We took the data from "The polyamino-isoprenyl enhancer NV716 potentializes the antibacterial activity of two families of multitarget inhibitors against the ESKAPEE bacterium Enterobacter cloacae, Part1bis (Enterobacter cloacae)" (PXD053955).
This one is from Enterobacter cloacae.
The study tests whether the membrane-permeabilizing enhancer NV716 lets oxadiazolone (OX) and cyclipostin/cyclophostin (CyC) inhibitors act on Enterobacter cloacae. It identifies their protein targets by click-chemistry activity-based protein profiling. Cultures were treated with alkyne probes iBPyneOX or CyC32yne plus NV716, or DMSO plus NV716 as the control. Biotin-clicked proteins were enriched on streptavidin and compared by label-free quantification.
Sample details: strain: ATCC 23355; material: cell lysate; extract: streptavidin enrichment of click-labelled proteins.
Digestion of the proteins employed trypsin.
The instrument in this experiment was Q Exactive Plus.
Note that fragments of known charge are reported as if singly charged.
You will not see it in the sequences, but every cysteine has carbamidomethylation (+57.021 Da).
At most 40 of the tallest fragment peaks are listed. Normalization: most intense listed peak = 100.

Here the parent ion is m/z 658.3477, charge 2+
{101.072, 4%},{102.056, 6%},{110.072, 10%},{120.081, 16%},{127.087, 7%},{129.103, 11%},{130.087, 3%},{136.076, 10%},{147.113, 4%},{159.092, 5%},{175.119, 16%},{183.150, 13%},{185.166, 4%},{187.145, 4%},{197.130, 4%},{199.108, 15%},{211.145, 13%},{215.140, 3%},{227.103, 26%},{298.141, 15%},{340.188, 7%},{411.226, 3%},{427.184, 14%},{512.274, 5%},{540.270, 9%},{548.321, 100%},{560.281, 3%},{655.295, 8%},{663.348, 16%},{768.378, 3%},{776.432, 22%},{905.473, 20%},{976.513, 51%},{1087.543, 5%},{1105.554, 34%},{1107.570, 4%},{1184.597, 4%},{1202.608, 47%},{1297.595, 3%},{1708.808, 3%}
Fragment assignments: 548.321: y4, 976.513: y8, 1202.608: y10, 1105.554: y9, 227.103: internal PE, 776.432: y6, 905.473: y7, 175.119: y1, 663.348: y5, 298.141: internal PEA, 199.108: internal PE-CO, 427.184: internal PEAE, 183.150: a2, 211.145: b2, 136.076: imm Y, 540.270: b5, 655.295: internal PEAEID, 340.188: b3, 102.056: imm E, 1087.543: y9-H2O, 512.274: a5, 1184.597: y10-H2O, 768.378: b7, 411.226: b4
Putative IDs:
#1 LPEAEIDPLYR - 99%
Mods: none
Explained intensity: 84%
Cleavages seen: 8 of 10
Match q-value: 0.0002
Order not fixed by the main ion series: P8-Y10